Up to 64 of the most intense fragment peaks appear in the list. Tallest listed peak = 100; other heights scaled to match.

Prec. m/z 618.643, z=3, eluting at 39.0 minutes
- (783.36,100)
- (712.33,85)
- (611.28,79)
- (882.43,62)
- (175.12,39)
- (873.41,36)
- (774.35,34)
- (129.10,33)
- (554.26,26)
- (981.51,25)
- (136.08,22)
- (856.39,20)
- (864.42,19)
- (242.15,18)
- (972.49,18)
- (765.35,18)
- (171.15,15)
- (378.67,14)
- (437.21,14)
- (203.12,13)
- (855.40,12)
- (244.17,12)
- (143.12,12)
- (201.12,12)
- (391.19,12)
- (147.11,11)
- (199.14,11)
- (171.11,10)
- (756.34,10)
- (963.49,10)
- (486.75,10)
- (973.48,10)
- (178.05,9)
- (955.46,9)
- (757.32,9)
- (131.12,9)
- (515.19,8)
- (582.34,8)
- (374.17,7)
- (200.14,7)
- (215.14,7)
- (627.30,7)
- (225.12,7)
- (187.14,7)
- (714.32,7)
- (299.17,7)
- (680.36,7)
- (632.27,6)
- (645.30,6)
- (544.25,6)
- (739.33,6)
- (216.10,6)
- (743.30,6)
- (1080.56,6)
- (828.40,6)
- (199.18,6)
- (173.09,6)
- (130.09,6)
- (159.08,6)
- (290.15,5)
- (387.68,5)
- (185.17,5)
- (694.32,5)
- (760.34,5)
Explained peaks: 175.12 is y1 +R; 290.15 is y2 +D; 391.19 is y3 +T; 554.26 is y4 +Y; 611.28 is y5 +G; 712.33 is y6 +T; 783.36 is y7 +A; 882.43 is y8 +V; 981.51 is y9 +V; 1080.56 is y10 +V; 242.15 is b2 +IQ; 299.17 is b3 +G; 544.25 is b5 +MN; 645.30 is b6 +T; 774.35 is b7 +E; 873.41 is b8 +V; 972.49 is b9 +V; 374.17 is y3-NH3; 694.32 is y6-H2O; 765.35 is y7-H2O; 864.42 is y8-H2O; 963.49 is y9-H2O; 225.12 is b2-NH3; 627.30 is b6-H2O; 756.34 is b7-H2O; 757.32 is b7-NH3; 855.40 is b8-H2O; 856.39 is b8-NH3; 955.46 is b9-NH3; 143.12 is internal VA-CO; 159.08 is internal TG; 171.11 is internal VA; 171.15 is internal VV-CO; 173.09 is internal AT; 199.14 is internal VV; 216.10 is internal NT; 136.08 is imm Y
Possible identities:
#1 IQGMNTEVVVATGYTDR (0.99)
Monoisotopic mass: 1852.8989 Da
Intensity explained: 76%
Backbone bonds with an ion: 14 of 16
Observed mass: 1852.907 Da

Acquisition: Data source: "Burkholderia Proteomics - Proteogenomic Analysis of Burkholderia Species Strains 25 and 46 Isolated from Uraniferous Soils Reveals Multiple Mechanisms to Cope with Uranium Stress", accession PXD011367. The specimen is from Burkholderia sp. H5.7(2011). Experimental condition: strain: SRS-46; genome: SAMN08567954; material: cells; treatment: uranyl nitrate; dose: 1000 µM uranium; time: 1 day; medium: 4 M medium with 0.04% yeast extract. The sample was digested using trypsin. Mass spectrometer used: Q Exactive.